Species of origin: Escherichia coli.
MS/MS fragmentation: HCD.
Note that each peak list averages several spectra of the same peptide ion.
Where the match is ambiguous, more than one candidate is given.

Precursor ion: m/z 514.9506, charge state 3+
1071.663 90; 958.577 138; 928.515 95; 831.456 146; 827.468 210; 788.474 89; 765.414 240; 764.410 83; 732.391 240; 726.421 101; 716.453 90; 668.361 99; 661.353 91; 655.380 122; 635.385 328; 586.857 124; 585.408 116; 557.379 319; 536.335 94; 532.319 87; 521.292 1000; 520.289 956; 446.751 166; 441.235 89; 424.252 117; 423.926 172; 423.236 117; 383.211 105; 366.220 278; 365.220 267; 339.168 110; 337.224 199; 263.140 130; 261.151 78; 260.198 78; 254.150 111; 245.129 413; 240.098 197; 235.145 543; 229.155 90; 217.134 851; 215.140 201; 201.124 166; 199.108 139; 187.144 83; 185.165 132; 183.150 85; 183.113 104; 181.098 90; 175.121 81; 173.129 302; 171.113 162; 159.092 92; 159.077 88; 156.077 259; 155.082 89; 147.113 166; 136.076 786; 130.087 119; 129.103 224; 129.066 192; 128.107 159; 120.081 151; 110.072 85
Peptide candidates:
1. EQVLEIVAEEAKGK: 0.90
PTMs: none
Source protein: N-acetylneuraminate lyase (nanA, P0A6L4)
Position in protein: 60-73
Taxon: Escherichia coli
Order taken from the database: E1-I6, E9-G13
Peak annotations: y1 +K = 147.113, y6 = 661.353, y7 +A = 732.391, y8 +V = 831.456, y1-18 = 129.103, y1-17 = 130.087, b2-18 = 240.098, b3-18 = 339.168